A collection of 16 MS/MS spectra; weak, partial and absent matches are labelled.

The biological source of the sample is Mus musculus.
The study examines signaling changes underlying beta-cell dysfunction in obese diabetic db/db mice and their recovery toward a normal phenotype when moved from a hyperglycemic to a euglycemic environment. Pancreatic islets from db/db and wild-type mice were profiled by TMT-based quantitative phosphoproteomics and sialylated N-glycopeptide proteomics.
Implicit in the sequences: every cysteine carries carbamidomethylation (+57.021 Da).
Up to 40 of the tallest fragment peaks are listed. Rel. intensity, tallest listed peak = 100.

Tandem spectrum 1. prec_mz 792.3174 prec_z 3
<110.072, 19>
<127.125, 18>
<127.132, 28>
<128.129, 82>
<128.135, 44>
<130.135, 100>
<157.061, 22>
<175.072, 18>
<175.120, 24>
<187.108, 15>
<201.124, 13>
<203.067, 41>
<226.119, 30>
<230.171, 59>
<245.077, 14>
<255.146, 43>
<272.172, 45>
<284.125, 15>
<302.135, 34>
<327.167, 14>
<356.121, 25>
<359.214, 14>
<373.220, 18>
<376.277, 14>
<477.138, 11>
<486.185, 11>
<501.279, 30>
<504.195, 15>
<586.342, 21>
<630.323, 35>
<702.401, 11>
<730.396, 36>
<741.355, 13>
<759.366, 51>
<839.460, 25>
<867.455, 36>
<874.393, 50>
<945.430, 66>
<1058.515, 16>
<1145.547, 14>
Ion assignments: 175.120 -> y1, 272.172 -> y2, 373.220 -> y3, 501.279 -> y4, 630.323 -> y5, 759.366 -> y6, 874.393 -> y7, 945.430 -> y8, 1058.515 -> y9, 1145.547 -> y10, 203.067 -> b2, 302.135 -> b3, 504.195 -> b5, 255.146 -> y2-NH3, 741.355 -> y6-H2O, 284.125 -> b3-H2O, 486.185 -> b5-H2O, 175.072 -> a2, 187.108 -> internal VS, 201.124 -> internal SL, 245.077 -> internal DE, 327.167 -> internal QTP, 477.138 -> internal DNCS
First choice: SDVSDIGS(ph)DNCSLADEEQTPR
Certainty: 0.85
Other contenders: SDVSDIGSDNCS(ph)LADEEQTPR, probability 0.10
The peaks do not settle the modification site.

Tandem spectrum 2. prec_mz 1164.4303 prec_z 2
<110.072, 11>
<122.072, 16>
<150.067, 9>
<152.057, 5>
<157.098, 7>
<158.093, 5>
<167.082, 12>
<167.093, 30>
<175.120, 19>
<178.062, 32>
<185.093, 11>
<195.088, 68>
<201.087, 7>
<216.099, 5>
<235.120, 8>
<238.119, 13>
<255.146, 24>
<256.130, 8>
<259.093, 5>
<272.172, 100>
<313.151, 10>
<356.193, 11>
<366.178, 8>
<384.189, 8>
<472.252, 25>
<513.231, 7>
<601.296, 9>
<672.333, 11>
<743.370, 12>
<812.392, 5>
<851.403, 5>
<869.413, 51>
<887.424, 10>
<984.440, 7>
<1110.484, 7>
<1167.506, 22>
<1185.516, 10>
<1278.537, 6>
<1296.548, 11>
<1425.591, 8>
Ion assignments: 175.120 -> y1, 272.172 -> y2, 472.252 -> y4, 601.296 -> y5, 672.333 -> y6, 743.370 -> y7, 195.088 -> b2, 158.093 -> y1-NH3, 255.146 -> y2-NH3, 384.189 -> y3-NH3, 812.392 -> y8-H3PO4, 869.413 -> y9-H3PO4, 984.440 -> y10-H3PO4, 1185.516 -> y13-H3PO4, 167.093 -> a2, 201.087 -> internal AE, 235.120 -> internal HP, 259.093 -> internal EE, 110.072 -> Imm-H
First choice: GHPS(ph)AGAEEEGGSDGS(ph)AAEAEPR
Certainty: 0.85
Other contenders: GHPSAGAEEEGGS(ph)DGS(ph)AAEAEPR, probability 0.10
The peaks do not settle the modification site.

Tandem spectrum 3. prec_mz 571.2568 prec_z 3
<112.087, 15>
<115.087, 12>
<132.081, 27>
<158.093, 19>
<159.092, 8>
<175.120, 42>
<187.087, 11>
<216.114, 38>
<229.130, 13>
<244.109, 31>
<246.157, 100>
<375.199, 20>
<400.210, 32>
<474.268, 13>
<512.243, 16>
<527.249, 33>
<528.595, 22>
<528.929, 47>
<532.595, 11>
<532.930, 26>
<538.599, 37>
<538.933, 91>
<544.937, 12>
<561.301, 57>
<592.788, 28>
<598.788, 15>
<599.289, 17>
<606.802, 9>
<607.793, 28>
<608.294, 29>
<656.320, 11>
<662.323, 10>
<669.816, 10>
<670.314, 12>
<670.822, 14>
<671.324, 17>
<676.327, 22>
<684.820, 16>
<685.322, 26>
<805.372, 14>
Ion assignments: 175.120 -> y1, 246.157 -> y2, 375.199 -> y3, 474.268 -> y4, 561.301 -> y5, 676.327 -> y6, 805.372 -> y7, 244.109 -> b2, 400.210 -> b3, 158.093 -> y1-NH3, 229.130 -> y2-NH3, 607.793 -> y11-H3PO4^2, 527.249 -> b9-H3PO4^2, 684.820 -> b12-H3PO4^2, 216.114 -> a2, 538.599 -> p-H3PO4^3, 112.087 -> Imm-R-NH3, 159.092 -> Imm-W, 608.294 -> y11-H3PO4^2 13C, 685.322 -> b12-H3PO4^2 13C
First choice: GWRPS(ph)SREDSVEAR
Certainty: 0.55
Other contenders: GWRPSS(ph)REDSVEAR, probability 0.45
The peaks do not settle the modification site.

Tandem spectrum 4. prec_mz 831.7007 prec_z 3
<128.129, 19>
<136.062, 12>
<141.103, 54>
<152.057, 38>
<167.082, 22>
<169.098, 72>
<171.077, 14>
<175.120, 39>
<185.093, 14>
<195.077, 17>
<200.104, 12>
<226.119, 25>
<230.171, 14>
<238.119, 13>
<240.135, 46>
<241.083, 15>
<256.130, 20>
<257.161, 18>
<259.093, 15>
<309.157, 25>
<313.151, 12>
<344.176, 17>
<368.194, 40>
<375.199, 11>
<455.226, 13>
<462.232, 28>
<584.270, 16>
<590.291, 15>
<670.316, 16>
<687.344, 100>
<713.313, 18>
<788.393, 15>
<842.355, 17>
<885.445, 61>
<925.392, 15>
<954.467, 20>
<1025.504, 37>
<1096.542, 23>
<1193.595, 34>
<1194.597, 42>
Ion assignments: 175.120 -> y1, 375.199 -> y3, 462.232 -> y4, 590.291 -> y5, 687.344 -> y6, 344.176 -> y6^2, 788.393 -> y7, 885.445 -> y8, 169.098 -> b2, 240.135 -> b3, 368.194 -> b4, 455.226 -> b5, 584.270 -> b6, 713.313 -> b7, 842.355 -> b8, 670.316 -> y6-NH3, 954.467 -> y9-H3PO4, 1025.504 -> y10-H3PO4, 1096.542 -> y11-H3PO4, 1193.595 -> y12-H3PO4, 925.392 -> b9-H2O, 141.103 -> a2, 167.082 -> internal SP-H2O, 185.093 -> internal SP, 200.104 -> internal AQ, 226.119 -> internal PQ, 238.119 -> internal SPA-H2O, 241.083 -> internal EE-H2O, 256.130 -> internal SPA, 259.093 -> internal EE, 313.151 -> internal PQS, 1194.597 -> y12-H3PO4 13C
First choice: PAAQSEEETATSPAAS(ph)PTPQSAER
Certainty: 0.99
Other contenders: none found

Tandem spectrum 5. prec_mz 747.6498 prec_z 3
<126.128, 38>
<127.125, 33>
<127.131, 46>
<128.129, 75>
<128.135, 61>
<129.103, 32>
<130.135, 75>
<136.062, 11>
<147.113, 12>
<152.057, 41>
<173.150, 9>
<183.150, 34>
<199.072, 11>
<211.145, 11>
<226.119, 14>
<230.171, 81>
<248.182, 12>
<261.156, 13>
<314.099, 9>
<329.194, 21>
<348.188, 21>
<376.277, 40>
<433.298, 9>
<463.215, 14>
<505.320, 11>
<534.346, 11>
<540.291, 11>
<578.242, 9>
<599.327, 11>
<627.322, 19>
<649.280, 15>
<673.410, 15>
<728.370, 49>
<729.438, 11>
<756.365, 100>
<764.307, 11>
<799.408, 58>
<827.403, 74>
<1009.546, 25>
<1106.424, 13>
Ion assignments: 147.113 -> y1, 261.156 -> y2, 348.188 -> y3, 463.215 -> y4, 578.242 -> y5, 649.280 -> y6, 764.307 -> y7, 329.194 -> b3, 540.291 -> b5, 627.322 -> b6, 756.365 -> b7, 827.403 -> b8, 129.103 -> y1-H2O, 1106.424 -> y11-H3PO4, 599.327 -> a6, 728.370 -> a7, 799.408 -> a8
First choice: TARPNSEAPLS(ph)GSEDADDSNK
Certainty: 0.55
Other contenders: TARPNSEAPLSGS(ph)EDADDSNK, probability 0.45
The peaks do not settle the modification site.

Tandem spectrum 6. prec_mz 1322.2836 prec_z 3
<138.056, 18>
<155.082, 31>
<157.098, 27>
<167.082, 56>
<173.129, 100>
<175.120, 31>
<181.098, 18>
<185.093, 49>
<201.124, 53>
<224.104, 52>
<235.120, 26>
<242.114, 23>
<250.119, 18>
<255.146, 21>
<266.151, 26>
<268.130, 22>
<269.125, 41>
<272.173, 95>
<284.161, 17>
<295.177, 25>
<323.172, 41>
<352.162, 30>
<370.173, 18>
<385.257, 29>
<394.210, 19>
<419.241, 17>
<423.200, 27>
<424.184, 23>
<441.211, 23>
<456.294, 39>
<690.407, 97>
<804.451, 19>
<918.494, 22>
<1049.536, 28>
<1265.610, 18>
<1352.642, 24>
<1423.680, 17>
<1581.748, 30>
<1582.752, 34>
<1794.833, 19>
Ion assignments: nothing assigned
First choice: no reliable match

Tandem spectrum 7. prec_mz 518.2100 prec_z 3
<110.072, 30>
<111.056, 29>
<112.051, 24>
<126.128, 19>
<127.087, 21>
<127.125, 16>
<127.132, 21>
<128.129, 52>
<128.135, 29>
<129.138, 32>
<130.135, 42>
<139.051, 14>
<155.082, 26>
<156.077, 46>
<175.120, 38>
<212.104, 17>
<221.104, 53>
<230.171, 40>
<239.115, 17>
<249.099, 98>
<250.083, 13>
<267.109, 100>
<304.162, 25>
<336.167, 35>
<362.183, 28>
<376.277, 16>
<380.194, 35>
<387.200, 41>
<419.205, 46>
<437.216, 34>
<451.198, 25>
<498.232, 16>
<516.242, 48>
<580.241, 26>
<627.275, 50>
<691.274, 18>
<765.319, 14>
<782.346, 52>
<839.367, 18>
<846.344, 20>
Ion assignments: 175.120 -> y1, 304.162 -> y2, 451.198 -> y3, 580.241 -> y4, 267.109 -> b2, 380.194 -> b3, 437.216 -> b4, 387.200 -> y3-CH4SO, 516.242 -> y4-CH4SO, 691.274 -> y5-NH3, 249.099 -> b2-H2O, 362.183 -> b3-H2O, 419.205 -> b4-H2O, 239.115 -> a2, 127.087 -> internal GP-CO, 155.082 -> internal GP, 212.104 -> internal GPG, 110.072 -> Imm-H
First choice: EHLGPGSS(ph)QEM(ox)ER
Certainty: 0.50
Other contenders: EHLGPGS(ph)SQEM(ox)ER, probability 0.50
The peaks do not settle the modification site.

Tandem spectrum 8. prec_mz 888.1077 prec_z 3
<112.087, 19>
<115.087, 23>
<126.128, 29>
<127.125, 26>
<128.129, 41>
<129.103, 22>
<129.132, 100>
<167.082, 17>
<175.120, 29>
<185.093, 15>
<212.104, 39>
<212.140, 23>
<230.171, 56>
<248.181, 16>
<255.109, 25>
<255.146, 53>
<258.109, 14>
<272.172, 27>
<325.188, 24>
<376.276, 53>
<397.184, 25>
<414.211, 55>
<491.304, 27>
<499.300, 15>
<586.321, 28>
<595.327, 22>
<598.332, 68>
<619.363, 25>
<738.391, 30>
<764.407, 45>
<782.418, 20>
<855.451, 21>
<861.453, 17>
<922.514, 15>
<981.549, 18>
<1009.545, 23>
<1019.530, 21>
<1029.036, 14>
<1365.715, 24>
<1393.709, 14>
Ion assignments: nothing assigned
First choice: unidentified

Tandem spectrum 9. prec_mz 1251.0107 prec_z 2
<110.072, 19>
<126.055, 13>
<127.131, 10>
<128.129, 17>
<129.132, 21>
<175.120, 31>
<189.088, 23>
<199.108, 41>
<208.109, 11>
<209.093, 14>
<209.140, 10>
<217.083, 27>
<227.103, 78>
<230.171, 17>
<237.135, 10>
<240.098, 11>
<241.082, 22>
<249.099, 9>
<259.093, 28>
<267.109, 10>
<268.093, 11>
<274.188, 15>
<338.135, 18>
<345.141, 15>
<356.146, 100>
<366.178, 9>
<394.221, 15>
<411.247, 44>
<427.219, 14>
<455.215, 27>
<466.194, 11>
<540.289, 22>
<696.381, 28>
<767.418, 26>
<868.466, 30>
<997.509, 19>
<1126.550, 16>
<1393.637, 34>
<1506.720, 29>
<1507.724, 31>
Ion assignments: nothing assigned
First choice: unidentified

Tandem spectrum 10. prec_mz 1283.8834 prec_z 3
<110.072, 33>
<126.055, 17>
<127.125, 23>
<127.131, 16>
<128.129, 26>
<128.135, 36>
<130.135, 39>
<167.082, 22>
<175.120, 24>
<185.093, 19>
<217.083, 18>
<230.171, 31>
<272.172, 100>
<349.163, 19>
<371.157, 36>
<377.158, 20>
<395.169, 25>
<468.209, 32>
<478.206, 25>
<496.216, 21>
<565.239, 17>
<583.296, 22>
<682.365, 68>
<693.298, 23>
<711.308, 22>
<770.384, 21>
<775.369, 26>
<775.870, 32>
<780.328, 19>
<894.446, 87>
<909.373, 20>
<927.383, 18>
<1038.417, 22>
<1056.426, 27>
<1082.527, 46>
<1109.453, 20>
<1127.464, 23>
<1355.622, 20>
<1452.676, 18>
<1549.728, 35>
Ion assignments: nothing assigned
First choice: not identified

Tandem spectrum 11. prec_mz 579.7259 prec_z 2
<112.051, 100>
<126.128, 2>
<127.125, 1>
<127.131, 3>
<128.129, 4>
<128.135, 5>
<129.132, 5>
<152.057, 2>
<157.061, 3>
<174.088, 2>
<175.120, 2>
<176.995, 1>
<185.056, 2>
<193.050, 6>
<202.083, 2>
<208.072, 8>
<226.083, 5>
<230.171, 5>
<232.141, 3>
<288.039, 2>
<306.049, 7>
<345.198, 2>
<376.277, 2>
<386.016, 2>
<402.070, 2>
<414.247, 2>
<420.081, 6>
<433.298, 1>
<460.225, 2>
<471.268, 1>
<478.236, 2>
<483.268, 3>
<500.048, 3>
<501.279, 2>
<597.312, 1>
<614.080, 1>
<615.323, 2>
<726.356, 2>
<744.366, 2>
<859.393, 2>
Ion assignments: nothing assigned
First choice: no confident match

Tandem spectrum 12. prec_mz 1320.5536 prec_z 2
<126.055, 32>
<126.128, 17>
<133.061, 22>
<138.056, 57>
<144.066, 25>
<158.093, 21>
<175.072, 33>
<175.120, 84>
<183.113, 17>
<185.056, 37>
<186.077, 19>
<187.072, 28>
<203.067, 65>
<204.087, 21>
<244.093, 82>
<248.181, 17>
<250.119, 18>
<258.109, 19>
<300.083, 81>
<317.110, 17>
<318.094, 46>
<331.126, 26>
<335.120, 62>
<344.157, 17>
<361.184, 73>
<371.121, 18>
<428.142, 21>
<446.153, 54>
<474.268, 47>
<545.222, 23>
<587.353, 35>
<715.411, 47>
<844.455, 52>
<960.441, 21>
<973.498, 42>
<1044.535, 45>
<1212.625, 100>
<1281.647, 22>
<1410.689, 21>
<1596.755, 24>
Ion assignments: 175.120 -> y1, 361.184 -> y3, 474.268 -> y4, 587.353 -> y5, 715.411 -> y6, 844.455 -> y7, 973.498 -> y8, 1044.535 -> y9, 1212.625 -> y11, 203.067 -> b2, 318.094 -> b3, 446.153 -> b4, 545.222 -> b5, 158.093 -> y1-NH3, 344.157 -> y3-NH3, 1281.647 -> y12-H3PO4, 1410.689 -> y13-H3PO4, 1596.755 -> y15-H3PO4, 185.056 -> b2-H2O, 300.083 -> b3-H2O, 428.142 -> b4-H2O, 175.072 -> a2, 187.072 -> internal GE, 244.093 -> internal DQ, 258.109 -> internal EQ, 331.126 -> internal SDQ
First choice: DSDQVAQSDGEES(ph)PAAEEQLLGER
Certainty: 0.99
Other contenders: none found

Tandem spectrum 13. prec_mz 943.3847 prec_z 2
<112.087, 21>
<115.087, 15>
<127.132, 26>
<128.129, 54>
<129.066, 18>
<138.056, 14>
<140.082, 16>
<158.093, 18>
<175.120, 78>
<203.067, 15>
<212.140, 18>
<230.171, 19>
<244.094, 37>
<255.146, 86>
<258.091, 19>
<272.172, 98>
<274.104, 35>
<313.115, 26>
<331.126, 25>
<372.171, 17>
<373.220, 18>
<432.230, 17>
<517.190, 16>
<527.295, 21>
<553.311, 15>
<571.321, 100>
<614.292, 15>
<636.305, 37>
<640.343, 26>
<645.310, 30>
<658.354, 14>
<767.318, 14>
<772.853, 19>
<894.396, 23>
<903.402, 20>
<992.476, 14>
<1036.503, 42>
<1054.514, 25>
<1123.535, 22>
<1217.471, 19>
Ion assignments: 175.120 -> y1, 272.172 -> y2, 373.220 -> y3, 571.321 -> y5, 658.354 -> y6, 129.066 -> b2, 244.094 -> b3, 331.126 -> b4, 517.190 -> b6, 158.093 -> y1-NH3, 255.146 -> y2-NH3, 553.311 -> y5-H2O, 640.343 -> y6-H2O, 1054.514 -> y9-NH3, 636.305 -> y11-H3PO4^2, 772.853 -> y14-H3PO4^2, 313.115 -> b4-H2O, 1217.471 -> b12-H3PO4, 894.396 -> p-H3PO4^2, 203.067 -> internal DS, 258.091 -> internal PC, 274.104 -> internal DSA, 112.087 -> Imm-R-NH3
First choice: AGDSADMS(ph)PCRSPTTPR
Certainty: 0.65
Other contenders: AGDSADMSPCRS(ph)PTTPR, probability 0.35
The peaks do not settle the modification site.

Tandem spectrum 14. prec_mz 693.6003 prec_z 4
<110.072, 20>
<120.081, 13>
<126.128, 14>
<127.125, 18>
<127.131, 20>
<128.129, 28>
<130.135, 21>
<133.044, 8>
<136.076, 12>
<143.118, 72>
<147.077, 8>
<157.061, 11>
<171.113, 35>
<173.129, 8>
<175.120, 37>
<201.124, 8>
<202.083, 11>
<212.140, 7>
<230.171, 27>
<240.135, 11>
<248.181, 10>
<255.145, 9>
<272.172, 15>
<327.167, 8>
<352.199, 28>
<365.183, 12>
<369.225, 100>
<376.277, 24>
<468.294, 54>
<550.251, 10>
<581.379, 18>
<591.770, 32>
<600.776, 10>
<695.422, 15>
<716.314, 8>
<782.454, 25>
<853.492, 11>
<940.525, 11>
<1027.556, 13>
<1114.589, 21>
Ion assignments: 175.120 -> y1, 272.172 -> y2, 369.225 -> y3, 468.294 -> y4, 581.379 -> y5, 695.422 -> y6, 782.454 -> y7, 853.492 -> y8, 940.525 -> y9, 1027.556 -> y10, 1114.589 -> y11, 171.113 -> b2, 255.145 -> y2-NH3, 352.199 -> y3-NH3, 240.135 -> b3-H2O, 327.167 -> b4-H3PO4, 143.118 -> a2, 173.129 -> internal IS-CO, 201.124 -> internal IS, 202.083 -> internal SN
First choice: AVSS(ph)PPTSPRPGSAATISSSASNIVPPR
Certainty: 0.35
Other contenders: AVSSPPTS(ph)PRPGSAATISSSASNIVPPR, probability 0.25; AVS(ph)SPPTSPRPGSAATISSSASNIVPPR, probability 0.15; AVSSPPTSPRPGS(ph)AATISSSASNIVPPR, probability 0.05
The peaks do not settle the modification site.

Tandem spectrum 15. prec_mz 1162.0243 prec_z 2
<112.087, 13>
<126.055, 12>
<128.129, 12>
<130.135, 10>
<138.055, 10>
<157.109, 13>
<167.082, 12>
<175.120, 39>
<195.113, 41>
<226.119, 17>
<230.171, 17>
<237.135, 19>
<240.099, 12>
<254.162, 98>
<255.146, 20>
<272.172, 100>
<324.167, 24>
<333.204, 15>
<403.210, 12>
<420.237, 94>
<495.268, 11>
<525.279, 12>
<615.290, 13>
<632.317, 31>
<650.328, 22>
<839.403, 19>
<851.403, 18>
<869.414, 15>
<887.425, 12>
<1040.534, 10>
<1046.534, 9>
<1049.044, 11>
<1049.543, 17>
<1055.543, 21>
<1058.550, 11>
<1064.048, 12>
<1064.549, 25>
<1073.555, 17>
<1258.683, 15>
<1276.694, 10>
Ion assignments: nothing assigned
First choice: unknown

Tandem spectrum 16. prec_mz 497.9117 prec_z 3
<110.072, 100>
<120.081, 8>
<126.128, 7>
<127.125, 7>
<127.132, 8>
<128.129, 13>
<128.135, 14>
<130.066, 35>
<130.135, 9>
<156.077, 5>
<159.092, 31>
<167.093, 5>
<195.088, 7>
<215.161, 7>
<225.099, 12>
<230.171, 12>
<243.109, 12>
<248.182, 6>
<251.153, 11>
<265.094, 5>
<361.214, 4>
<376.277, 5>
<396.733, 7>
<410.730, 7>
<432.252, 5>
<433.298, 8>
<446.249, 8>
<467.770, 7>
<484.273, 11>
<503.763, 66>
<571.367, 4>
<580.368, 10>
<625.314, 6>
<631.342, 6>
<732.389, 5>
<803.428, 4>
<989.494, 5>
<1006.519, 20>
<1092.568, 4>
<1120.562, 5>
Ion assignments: nothing assigned
First choice: no peptide assigned